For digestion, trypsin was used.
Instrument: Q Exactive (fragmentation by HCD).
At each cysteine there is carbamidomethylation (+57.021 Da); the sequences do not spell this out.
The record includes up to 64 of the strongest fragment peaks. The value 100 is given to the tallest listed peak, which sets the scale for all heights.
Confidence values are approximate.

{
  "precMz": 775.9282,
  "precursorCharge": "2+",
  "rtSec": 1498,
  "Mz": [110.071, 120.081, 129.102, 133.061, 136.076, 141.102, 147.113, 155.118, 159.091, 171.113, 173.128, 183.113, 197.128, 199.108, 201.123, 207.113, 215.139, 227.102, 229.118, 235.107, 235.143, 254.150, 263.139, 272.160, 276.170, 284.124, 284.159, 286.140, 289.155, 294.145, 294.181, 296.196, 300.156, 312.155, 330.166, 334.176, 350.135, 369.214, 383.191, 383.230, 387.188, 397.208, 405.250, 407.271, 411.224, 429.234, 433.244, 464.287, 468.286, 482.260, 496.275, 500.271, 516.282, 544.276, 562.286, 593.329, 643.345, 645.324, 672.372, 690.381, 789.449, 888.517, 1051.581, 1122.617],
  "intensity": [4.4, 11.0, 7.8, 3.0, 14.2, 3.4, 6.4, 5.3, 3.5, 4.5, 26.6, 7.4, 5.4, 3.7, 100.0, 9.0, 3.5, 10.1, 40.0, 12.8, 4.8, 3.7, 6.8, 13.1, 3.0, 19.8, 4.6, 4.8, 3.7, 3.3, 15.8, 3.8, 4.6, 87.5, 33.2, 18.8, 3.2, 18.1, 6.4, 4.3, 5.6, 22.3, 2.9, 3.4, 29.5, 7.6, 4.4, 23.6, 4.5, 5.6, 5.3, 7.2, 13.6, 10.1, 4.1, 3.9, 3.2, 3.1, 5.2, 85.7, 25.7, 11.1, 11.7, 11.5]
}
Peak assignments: no ion series assigned
Suggested sequence: none found